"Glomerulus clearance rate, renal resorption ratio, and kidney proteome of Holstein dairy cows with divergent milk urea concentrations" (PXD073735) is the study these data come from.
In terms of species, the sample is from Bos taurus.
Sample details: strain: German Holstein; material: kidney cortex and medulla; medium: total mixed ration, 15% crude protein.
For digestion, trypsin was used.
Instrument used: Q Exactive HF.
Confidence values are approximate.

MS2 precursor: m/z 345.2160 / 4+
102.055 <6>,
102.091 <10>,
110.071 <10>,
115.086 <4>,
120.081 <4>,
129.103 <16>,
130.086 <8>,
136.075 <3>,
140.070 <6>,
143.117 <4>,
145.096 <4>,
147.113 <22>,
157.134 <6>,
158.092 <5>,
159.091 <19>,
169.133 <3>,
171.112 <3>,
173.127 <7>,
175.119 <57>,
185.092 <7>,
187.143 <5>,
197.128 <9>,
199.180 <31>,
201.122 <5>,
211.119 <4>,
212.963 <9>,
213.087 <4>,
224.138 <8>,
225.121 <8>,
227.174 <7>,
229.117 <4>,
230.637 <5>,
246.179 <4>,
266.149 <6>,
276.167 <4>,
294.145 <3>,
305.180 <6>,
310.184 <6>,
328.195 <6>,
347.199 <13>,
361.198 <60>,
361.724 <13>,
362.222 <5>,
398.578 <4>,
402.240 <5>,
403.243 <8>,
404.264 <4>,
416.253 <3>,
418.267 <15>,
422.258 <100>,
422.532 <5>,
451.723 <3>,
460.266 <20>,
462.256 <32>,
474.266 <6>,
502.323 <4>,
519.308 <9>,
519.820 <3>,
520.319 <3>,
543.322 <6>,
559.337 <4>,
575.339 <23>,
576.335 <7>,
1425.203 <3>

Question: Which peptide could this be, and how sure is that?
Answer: {"LARPQRLPVATR": "near certain"}

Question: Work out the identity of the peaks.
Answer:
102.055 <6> [?],
102.091 <10> [?],
110.071 <10> [?],
115.086 <4> [?],
120.081 <4> [?],
129.103 <16> [?],
130.086 <8> [?],
136.075 <3> [?],
140.070 <6> [?],
143.117 <4> [?],
145.096 <4> [?],
147.113 <22> [?],
157.134 <6> [a2],
158.092 <5> [y1-NH3],
159.091 <19> [?],
169.133 <3> [?],
171.112 <3> [?],
173.127 <7> [?],
175.119 <57> [y1],
185.092 <7> [?],
187.143 <5> [?],
197.128 <9> [?],
199.180 <31> [?],
201.122 <5> [?],
211.119 <4> [?],
212.963 <9> [?],
213.087 <4> [?],
224.138 <8> [?],
225.121 <8> [?],
227.174 <7> [?],
229.117 <4> [?],
230.637 <5> [?],
246.179 <4> [?],
266.149 <6> [?],
276.167 <4> [y2],
294.145 <3> [?],
305.180 <6> [?],
310.184 <6> [?],
328.195 <6> [?],
347.199 <13> [y3],
361.198 <60> [?],
361.724 <13> [b6²⁺],
362.222 <5> [?],
398.578 <4> [y10³⁺],
402.240 <5> [?],
403.243 <8> [?],
404.264 <4> [?],
416.253 <3> [?],
418.267 <15> [b7²⁺],
422.258 <100> [y11³⁺],
422.532 <5> [?],
451.723 <3> [?],
460.266 <20> [?],
462.256 <32> [?],
474.266 <6> [?],
502.323 <4> [?],
519.308 <9> [y9²⁺],
519.820 <3> [?],
520.319 <3> [?],
543.322 <6> [y5],
559.337 <4> [?],
575.339 <23> [?],
576.335 <7> [?],
1425.203 <3> [?]

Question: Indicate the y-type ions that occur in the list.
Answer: y1, y2, y3, y5, y9, y10 and y11.

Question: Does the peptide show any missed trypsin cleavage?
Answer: 1, namely after R6.

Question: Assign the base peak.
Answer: At m/z 422.258: y11³⁺, corresponding to the last 11 residues (ARPQRLPVATR), charge 3+.